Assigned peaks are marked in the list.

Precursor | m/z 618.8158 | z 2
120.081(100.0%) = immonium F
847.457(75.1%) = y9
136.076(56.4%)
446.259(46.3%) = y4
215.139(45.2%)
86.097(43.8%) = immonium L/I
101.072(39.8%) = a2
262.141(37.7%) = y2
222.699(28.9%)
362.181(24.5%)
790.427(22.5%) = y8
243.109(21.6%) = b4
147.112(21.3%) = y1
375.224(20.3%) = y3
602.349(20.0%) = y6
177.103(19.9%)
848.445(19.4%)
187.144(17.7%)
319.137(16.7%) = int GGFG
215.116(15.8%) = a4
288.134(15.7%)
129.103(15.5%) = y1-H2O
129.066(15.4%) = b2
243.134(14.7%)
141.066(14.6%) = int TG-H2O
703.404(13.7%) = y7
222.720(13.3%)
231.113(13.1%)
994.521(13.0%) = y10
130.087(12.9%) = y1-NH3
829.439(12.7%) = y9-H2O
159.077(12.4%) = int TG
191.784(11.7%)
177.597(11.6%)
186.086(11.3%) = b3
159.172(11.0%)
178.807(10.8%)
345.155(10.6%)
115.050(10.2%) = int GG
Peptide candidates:
1. GAGGFGSTGVALDK - 99%
Modified residues: none
Molecular formula: C53H85N15O19
Precursor mass error: +2.0 ppm
Bonds covered: 11 of 13
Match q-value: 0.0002
Protein: Deoxyuridine 5'-triphosphate nucleotidohydrolase (BJF96_g2207, A0A2J8F3H2)
Species: Verticillium dahliae
Observed mass: 1235.617 Da
Order not fixed by the main ion series: G1-A2, G9-V10

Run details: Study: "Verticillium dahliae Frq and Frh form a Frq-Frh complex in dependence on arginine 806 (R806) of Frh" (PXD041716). Sample species: Verticillium dahliae JR2. Sample details: strain: JR2; material: mycelium; medium: simulated xylem medium; time: 2 days; extract: GFP pull-down eluate. Digestion of the proteins employed trypsin. The mass spectrometer used for acquisition was Q Exactive HF. The peak lists were processed by MaxQuant, which moves fragments of known charge to their 1+ m/z.